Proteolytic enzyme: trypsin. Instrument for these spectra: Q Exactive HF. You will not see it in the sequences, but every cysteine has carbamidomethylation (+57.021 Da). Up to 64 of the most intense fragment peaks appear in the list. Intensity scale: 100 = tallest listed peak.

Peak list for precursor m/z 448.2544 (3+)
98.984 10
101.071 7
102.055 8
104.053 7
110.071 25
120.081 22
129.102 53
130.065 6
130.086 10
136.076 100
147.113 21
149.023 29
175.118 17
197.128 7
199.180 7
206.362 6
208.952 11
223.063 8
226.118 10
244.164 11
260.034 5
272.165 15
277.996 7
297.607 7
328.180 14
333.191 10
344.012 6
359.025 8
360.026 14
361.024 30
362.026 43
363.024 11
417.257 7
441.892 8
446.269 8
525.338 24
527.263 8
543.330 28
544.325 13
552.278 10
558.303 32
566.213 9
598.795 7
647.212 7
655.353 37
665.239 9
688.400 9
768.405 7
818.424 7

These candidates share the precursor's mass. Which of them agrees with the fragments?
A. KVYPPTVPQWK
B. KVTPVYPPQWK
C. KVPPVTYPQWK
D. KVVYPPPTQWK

Option B, KVTPVYPPQWK.

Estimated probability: 99%
Fragment assignments:
- y1, 147.113
- y2, 333.191
- y4, 558.303
- y5, 655.353
- y5^2, 328.180
- y6, 818.424
- b5, 525.338
- b6, 688.400
- y1-18, 129.102
- y1-17, 130.086
- imm. Q, 101.071
- imm. Y, 136.076